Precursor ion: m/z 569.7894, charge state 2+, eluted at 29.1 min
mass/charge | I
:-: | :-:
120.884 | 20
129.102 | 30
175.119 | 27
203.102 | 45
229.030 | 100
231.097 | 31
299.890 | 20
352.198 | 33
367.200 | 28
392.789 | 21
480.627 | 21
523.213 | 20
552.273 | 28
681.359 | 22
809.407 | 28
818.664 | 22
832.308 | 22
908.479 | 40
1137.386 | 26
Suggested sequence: TEVQSVQYGK [0.90]
Modified residues: none | Molecular formula: C49H79N13O18 | Monoisotopic mass: 1137.5666 Da | Explained intensity: 38% | Backbone bonds with an ion: 4 of 9 | Residues the ladder does not order: T1-E2, S5-Q7, Y8-K10
What each peak is:
129.102 y1-H2O
203.102 a2
231.097 b2
367.200 y3
681.359 y6
809.407 y7
908.479 y8

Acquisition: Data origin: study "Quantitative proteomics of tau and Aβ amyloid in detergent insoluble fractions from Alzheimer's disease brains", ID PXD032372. Sample origin: Homo sapiens. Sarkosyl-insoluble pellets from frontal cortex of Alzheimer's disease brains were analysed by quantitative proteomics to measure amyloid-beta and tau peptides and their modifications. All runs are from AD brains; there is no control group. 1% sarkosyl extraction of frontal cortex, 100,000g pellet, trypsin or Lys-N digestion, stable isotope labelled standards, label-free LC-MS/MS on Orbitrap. Recorded for this sample: material: frontal cortex; clinical group: Alzheimer's disease. Digestion was done with trypsin. Fragmentation was carried out by HCD, with Orbitrap Eclipse as the instrument.